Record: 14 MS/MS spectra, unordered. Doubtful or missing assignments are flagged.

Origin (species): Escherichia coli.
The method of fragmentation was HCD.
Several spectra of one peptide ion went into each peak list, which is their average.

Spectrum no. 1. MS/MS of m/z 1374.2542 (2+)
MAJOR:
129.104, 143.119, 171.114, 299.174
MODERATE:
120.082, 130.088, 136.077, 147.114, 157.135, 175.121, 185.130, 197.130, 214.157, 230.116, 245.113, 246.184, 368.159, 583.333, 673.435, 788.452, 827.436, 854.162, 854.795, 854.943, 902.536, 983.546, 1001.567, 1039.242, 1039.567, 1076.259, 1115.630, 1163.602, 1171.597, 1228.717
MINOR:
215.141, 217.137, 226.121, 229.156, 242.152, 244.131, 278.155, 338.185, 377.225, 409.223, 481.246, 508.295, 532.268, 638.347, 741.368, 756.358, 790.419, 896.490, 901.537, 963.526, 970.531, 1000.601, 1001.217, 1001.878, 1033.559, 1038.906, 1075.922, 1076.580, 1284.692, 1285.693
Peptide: AVQLNSLSGFC(cam)LTKLDVLDGLKEVK
Est. probability: 90%
Calculated mass: 2746.4939 Da; Stretches of unproven order: A1-V2, L4-K14, G20-E23
Fragment assignments: 143.119 [a2], 129.104 [y1-H2O], 171.114 [b2], 299.174 [b3], 147.114 [y1], 246.184 [y2], 673.435 [y6], 120.082 [imm. F], 130.088 [y1-NH3], 1115.630 [y10], 1228.717 [y11], 788.452 [y7], 1000.601 [y9], 901.537 [y8], 508.295 [b5-H2O], 229.156 [y2-NH3]

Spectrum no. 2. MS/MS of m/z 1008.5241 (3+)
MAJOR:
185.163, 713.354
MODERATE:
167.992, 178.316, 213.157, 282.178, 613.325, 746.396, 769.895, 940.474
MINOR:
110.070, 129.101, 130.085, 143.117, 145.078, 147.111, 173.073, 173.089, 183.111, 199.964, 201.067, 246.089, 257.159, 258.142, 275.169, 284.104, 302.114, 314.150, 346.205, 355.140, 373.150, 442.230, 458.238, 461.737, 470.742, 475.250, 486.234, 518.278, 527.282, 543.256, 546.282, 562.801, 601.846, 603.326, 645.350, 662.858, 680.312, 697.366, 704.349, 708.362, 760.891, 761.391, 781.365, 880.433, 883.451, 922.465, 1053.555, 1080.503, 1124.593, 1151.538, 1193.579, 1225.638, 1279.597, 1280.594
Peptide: LADNEQVVTSGGRVLC(cam)VTALGHTVAEAQK
Est. probability: 99%
Calculated mass: 3022.5506 Da; Stretches of unproven order: L1-C16
Fragment assignments: 940.474 [y9], 613.325 [y12(2+)], 746.396 [y7], 883.451 [y8], 562.801 [y11(2+)], 346.205 [y3], 546.282 [y5], 1053.555 [y10], 662.858 [y13(2+)], 147.111 [y1], 527.282 [y10(2+)], 645.350 [y6], 129.101 [y1-H2O], 1225.638 [y12], 470.742 [y9(2+)], 1124.593 [y11], 442.230 [y8(2+)], 761.391 [b15-H2O(2+)], 258.142 [y2-NH3], 475.250 [y4], 110.070 [imm. H], 275.169 [y2], 130.085 [y1-NH3], 461.737 [y9-H2O(2+)], 922.465 [y9-H2O], 257.159 [y2-H2O], 518.278 [y10-H2O(2+)]

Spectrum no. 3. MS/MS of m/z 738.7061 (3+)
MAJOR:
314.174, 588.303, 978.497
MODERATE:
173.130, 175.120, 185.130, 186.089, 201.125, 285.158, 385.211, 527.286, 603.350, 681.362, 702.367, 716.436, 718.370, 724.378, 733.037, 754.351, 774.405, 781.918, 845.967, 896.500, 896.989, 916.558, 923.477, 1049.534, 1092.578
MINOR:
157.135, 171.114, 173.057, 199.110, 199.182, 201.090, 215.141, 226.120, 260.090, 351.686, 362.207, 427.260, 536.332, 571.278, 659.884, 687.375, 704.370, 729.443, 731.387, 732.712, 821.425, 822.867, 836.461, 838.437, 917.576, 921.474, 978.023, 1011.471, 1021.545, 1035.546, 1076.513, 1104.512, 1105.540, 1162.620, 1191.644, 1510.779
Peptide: (carb)-ESYTKEDLLASGRGELFGAK
Est. probability: 90%
Calculated mass: 2213.0964 Da; Stretches of unproven order: E6-D7, L8-A10, S11-K20
Fragment assignments: 781.918 [y15(2+)], 201.125 [y2-NH3], 733.037 [precursor-NH3(3+)], 845.967 [y16(2+)], 896.500 [y17(2+)], 896.989 [y17(2+) iso1], 681.362 [y19(3+)], 1021.545 [y10], 173.057 [b1], 978.023 [y18(2+)], 704.370 [y7-NH3], 260.090 [b2], 732.712 [precursor-H2O(3+)], 659.884 [y13(2+)]

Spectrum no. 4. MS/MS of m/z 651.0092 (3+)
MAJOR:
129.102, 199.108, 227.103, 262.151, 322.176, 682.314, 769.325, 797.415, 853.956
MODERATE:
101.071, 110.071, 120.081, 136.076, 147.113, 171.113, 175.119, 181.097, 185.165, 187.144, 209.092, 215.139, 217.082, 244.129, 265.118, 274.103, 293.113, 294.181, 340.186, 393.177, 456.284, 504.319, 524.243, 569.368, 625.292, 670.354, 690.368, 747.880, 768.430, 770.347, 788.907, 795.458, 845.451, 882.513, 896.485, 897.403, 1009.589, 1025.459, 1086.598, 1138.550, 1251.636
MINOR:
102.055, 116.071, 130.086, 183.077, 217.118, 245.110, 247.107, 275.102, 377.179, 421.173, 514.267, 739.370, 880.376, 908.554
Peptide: (ac)-TTLVDKLLQQSGTFDSR
Est. probability: 99%
Calculated mass: 1950.0058 Da; Stretches of unproven order: T1-T2, Q10-S11
Fragment assignments: 262.151 [y2], 227.103 [b2-H2O], 853.956 [y15(2+)], 682.314 [y6], 797.415 [y14(2+)], 897.403 [y8], 747.880 [y13(2+)], 120.081 [imm. F], 1138.550 [y10], 1025.459 [y9], 101.071 [imm. Q], 187.144 [int TL-CO], 340.186 [b3-H2O], 175.119 [y1], 244.129 [int DK], 795.458 [b7-H2O], 845.451 [b15(2+)], 690.368 [y12(2+)], 524.243 [y4], 456.284 [int LVDK], 215.139 [int TL], 788.907 [y14-NH3(2+)], 1251.636 [y11], 393.177 [int SGTF], 625.292 [y5], 377.179 [y3], 116.071 [a1], 217.118 [a2], 245.110 [b2], 421.173 [int GTFD], 739.370 [y13-NH3(2+)], 880.376 [y8-NH3], 908.554 [b8-H2O]

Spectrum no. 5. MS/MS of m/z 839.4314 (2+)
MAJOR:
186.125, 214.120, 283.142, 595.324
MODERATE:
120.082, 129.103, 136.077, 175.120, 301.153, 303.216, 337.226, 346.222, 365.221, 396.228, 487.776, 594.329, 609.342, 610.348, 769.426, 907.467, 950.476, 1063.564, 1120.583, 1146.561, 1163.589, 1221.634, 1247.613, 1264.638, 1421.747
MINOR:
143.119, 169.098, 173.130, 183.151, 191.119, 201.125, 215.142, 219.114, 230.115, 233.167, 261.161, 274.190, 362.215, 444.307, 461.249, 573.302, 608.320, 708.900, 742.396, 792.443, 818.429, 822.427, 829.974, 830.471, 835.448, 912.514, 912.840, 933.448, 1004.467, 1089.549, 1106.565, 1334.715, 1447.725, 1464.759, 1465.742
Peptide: NVSLTGGVDNLFDK(carb)R
Est. probability: 99%
Calculated mass: 1676.8482 Da; Stretches of unproven order: N1-V2, G7-V8, N10-L11
Fragment assignments: 186.125 [a2], 214.120 [b2], 283.142 [b3-H2O], 175.120 [y1], 346.222 [y2], 1163.589 [y10], 1247.613 [y11-NH3], 1264.638 [y11], 1146.561 [y10-NH3], 120.082 [imm. F], 301.153 [b3], 396.228 [b4-H2O], 950.476 [y7], 608.320 [y4], 233.167 [int LF-CO], 201.125 [int SL], 818.429 [y6-NH3], 1447.725 [y13-NH3], 1089.549 [y9-NH3], 215.142 [int LT], 933.448 [y7-NH3], 1464.759 [y13], 173.130 [int SL-CO], 835.448 [y6], 1106.565 [y9], 1465.742 [y13 iso1], 261.161 [int LF], 461.249 [y3]

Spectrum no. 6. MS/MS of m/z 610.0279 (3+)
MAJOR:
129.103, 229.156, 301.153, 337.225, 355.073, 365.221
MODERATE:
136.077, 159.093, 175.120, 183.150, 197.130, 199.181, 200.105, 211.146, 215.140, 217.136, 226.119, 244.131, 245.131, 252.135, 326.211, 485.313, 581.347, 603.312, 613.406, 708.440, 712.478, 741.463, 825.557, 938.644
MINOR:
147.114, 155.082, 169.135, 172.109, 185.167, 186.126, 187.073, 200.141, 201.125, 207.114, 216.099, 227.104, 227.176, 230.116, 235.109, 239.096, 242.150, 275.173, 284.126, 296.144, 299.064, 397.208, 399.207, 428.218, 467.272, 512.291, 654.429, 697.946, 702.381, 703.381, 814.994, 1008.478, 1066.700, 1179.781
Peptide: (carb)-GVFSSQLQLLVKPIAGK
Est. probability: 99%
Calculated mass: 1827.0618 Da; Stretches of unproven order: G1-V2, P13-I14, A15-G16
Fragment assignments: 129.103 [y1-H2O], 200.105 [b2], 485.313 [y5], 938.644 [y9], 741.463 [y14(2+)], 825.557 [y8], 712.478 [y7], 613.406 [y6], 1066.700 [y10], 172.109 [a2], 814.994 [y15(2+)], 697.946 [y13(2+)], 1179.781 [y11], 147.114 [y1], 654.429 [y12(2+)], 275.173 [y3], 186.126 [y2-H2O]

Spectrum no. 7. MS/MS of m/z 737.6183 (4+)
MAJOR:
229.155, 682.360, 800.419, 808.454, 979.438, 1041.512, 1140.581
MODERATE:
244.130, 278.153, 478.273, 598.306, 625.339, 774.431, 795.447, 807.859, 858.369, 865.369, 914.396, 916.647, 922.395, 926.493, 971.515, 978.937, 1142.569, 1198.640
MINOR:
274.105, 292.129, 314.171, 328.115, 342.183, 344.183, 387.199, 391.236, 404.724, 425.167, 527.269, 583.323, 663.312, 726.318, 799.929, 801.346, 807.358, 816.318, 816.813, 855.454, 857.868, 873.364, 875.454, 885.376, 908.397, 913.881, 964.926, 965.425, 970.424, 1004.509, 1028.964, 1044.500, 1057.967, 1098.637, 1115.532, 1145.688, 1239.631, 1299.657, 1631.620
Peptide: VILC(cam)DRGANFGYDNLVVDMLGFSIMK
Est. probability: 90%
Calculated mass: 2946.4442 Da; Stretches of unproven order: V1-L15, M25-K26
Fragment assignments: 682.360 [y6], 1140.581 [y10], 1041.512 [y9], 795.447 [y7], 926.493 [y8], 278.153 [y2], 478.273 [y4], 625.339 [y5], 391.236 [y3], 1239.631 [y11], 292.129 [int GFS], 314.171 [int VVD]

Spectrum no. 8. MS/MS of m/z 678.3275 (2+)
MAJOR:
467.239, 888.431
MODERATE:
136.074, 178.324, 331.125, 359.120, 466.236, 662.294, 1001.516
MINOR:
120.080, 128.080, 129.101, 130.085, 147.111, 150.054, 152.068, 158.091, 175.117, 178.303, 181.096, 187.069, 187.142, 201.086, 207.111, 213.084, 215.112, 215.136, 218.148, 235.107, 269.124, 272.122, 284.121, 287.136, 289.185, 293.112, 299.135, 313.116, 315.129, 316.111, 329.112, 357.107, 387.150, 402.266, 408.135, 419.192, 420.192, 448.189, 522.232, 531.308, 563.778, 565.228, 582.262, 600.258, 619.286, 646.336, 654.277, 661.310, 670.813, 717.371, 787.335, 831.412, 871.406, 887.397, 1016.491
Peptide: (fo)-YYLGNADEIAAK
Est. probability: 99%
Calculated mass: 1354.6405 Da; Stretches of unproven order: Y1-Y2
Fragment assignments: 888.431 [y9], 136.074 [imm. Y], 1001.516 [y10], 831.412 [y8], 289.185 [y3], 717.371 [y7], 316.111 [int ADE], 402.266 [y4], 147.111 [y1], 129.101 [y1-H2O], 218.148 [y2], 531.308 [y5], 646.336 [y6], 130.085 [y1-NH3], 871.406 [y9-NH3]

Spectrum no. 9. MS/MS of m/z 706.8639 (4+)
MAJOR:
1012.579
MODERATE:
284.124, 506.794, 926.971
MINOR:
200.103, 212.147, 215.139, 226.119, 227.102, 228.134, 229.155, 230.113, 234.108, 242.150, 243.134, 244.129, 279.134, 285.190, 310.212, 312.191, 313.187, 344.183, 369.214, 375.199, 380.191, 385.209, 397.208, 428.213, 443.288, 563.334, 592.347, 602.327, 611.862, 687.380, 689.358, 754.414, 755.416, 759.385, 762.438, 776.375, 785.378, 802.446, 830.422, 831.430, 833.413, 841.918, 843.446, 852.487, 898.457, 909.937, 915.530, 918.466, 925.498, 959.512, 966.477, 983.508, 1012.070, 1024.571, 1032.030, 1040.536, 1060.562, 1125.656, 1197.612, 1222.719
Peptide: VDAGSWYSKM(ox)FKGEPLPLLSQVAER
Est. probability: 75%
Other possibilities: VDAGSW(ox)YSKMFKGEPLPLLSQVAER (prob. 15%)
Fragment assignments for the first candidate: 1012.579 [y9], 506.794 [y9(2+)], 284.124 [int GEP], 689.358 [y6], 802.446 [y7], 611.862 [y11(2+)], 397.208 [int GEPL], 1222.719 [y11], 428.213 [int QVAE], 915.530 [y8], 1125.656 [y10], 602.327 [y5], 227.102 [int EP], 228.134 [int QV], 563.334 [y10(2+)], 375.199 [y3]

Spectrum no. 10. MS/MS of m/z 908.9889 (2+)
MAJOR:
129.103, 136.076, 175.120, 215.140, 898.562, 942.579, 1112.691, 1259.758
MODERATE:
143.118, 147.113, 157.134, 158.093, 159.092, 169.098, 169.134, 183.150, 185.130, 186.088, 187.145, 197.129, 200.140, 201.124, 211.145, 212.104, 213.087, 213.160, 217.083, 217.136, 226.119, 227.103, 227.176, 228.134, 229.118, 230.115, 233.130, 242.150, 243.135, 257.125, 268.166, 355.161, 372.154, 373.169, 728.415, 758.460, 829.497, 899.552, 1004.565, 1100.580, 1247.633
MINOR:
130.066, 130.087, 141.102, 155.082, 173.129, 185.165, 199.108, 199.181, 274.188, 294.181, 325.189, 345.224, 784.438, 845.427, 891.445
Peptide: NAADWFGILAAQTLAVR
Est. probability: 99%
Calculated mass: 1815.9632 Da; Stretches of unproven order: N1-A2, G7-I8, A11-L14
Fragment assignments: 1112.691 [y11], 175.120 [y1], 942.579 [y9], 1259.758 [y12], 829.497 [y8], 186.088 [b2], 159.092 [imm. W], 758.460 [y7], 372.154 [b4], 158.093 [a2], 257.125 [b3], 274.188 [y2], 345.224 [y3]

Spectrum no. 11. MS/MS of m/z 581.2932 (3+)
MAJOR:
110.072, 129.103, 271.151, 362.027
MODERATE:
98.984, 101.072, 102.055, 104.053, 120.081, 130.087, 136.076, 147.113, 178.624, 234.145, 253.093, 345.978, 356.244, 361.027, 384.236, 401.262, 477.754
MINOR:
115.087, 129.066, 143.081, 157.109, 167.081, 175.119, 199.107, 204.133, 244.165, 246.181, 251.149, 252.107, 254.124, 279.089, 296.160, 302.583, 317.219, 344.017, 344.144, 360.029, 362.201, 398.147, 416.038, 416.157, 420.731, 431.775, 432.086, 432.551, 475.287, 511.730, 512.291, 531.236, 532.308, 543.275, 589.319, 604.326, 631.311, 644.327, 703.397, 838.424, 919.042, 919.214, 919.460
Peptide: RNIQEM(ox)GGHVEIQSK
Est. probability: 99%
Calculated mass: 1740.8577 Da; Stretches of unproven order: R1-N2, E5-M6
Fragment assignments: 129.103 [y1-H2O], 110.072 [imm. H], 271.151 [b2], 147.113 [y1], 130.087 [y1-NH3], 101.072 [imm. Q], 384.236 [b3], 136.076 [b2(2+)], 356.244 [a3], 102.055 [imm. E], 234.145 [y2], 104.053 [imm. M], 477.754 [y9(2+)], 420.731 [y7(2+)], 604.326 [y5], 252.107 [int GGH], 703.397 [y6], 512.291 [b4], 362.201 [y3], 511.730 [b9-NH3(2+)], 475.287 [y4], 254.124 [b2-NH3], 838.424 [b8-CH4SO]

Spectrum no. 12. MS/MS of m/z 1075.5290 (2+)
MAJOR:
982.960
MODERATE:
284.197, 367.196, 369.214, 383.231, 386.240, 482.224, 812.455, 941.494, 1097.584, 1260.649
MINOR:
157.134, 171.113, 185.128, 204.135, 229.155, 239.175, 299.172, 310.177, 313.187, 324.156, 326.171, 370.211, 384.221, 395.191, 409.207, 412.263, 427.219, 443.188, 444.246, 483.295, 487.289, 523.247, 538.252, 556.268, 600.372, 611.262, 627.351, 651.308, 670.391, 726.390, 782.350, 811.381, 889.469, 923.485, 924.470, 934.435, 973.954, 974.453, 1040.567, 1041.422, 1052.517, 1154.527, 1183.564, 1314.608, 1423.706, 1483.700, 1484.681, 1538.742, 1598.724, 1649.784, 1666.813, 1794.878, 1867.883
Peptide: ALPPEAQLM(ox)MQLSIEN(deam)GYK
Est. probability: 70%
Other possibilities: ALP(ox)PEAQLMMQLSIEN(deam)GYK (prob. 10%); ALPP(ox)EAQLMMQLSIEN(deam)GYK (prob. 10%)
Fragment assignments for the first candidate: 482.224 [y4], 367.196 [y3], 811.381 [y7], 974.453 [y17-H2O(2+)], 611.262 [y5], 924.470 [y8], 1183.564 [y10], 1052.517 [y9], 185.128 [b2], 310.177 [y2], 157.134 [a2]

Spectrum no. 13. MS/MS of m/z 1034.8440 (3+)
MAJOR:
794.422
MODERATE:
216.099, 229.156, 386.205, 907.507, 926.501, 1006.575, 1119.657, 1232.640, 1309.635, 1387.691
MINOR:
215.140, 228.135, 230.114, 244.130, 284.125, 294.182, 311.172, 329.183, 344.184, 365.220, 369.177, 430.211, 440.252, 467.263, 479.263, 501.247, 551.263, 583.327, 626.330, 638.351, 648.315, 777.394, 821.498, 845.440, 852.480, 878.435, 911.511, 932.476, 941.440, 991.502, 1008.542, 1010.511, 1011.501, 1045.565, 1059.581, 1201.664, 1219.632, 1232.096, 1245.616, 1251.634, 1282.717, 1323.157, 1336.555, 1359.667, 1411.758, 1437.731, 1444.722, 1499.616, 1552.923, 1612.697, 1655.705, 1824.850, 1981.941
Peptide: NTIGVGVNRPGC(gsh)FAEYLVIPAFNAFK
Est. probability: 99%
Calculated mass: 3101.5103 Da; Stretches of unproven order: N1-T2, G6-R9, P10-A14, P20-A21, F25-K26
Fragment assignments: 794.422 [y7], 907.507 [y8], 1006.575 [y9], 216.099 [b2], 1387.691 [y23(2+)], 386.205 [b4], 1119.657 [y10], 1309.635 [y21(2+)], 311.172 [b3-H2O], 911.511 [b9], 1282.717 [y11], 501.247 [int PAFNA], 329.183 [b3], 479.263 [y4], 626.330 [y5], 777.394 [y7-NH3], 215.140 [int TI], 365.220 [y3], 648.315 [int PAFNAF], 430.211 [int PAFN], 467.263 [b5-H2O], 294.182 [y2], 1411.758 [y12], 369.177 [b4-NH3]

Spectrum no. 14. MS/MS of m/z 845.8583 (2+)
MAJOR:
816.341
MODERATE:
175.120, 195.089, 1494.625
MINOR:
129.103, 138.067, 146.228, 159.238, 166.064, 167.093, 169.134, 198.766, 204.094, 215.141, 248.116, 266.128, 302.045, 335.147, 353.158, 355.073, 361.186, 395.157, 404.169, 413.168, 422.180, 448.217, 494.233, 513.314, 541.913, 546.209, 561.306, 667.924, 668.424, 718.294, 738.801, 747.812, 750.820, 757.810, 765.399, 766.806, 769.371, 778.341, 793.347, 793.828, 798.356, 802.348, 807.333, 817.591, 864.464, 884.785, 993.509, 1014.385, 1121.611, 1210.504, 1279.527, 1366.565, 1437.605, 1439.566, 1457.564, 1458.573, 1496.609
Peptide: HGASC(cam)PVGMGVSCSADR
Est. probability: 90%
Calculated mass: 1689.7021 Da; Stretches of unproven order: H1-G2, C5-C13, A15-D16
Fragment assignments: 195.089 [b2], 175.120 [y1], 266.128 [b3], 248.116 [b3-H2O], 353.158 [b4], 167.093 [a2], 448.217 [y4], 335.147 [b4-H2O], 361.186 [y3]